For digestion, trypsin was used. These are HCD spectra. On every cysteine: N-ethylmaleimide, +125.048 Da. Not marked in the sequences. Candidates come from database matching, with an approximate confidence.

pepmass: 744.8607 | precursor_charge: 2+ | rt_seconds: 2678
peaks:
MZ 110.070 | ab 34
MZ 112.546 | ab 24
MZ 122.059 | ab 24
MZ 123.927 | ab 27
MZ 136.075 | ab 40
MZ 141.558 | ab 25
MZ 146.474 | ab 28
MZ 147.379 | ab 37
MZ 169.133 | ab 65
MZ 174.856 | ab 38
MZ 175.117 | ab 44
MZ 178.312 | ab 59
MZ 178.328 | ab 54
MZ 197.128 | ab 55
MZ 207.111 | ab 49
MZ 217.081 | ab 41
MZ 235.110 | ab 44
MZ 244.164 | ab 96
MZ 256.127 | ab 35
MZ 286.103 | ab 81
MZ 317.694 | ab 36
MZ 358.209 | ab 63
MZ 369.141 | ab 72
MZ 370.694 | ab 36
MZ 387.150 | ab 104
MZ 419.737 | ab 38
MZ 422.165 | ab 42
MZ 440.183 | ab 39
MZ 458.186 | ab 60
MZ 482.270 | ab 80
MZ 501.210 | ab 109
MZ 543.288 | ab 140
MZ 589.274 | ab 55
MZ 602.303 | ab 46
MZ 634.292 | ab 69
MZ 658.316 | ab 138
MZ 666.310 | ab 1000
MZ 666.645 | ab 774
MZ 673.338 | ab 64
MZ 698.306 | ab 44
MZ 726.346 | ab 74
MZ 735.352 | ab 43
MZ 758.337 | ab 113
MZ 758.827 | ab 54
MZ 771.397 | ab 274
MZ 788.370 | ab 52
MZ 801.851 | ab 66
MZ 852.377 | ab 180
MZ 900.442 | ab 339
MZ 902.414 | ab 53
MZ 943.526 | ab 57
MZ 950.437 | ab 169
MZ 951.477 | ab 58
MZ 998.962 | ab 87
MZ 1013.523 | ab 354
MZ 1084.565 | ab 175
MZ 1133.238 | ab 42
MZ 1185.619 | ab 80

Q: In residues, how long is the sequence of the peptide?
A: 15 residues in total.

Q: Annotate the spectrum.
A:
- 244.16: y2 +PK
- 358.21: y3 +N
- 543.29: y6 +GGA
- 658.32: y7 +D
- 771.40: y8 +L
- 900.44: y9 +E
- 1013.52: y10 +L
- 1084.57: y11 +A
- 1185.62: y12 +T
- 589.27: b6
- 286.10: b3-H2O
- 387.15: b4-H2O
- 458.19: b5-H2O

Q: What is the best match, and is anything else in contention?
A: DSTTALELDGGANPK - 99%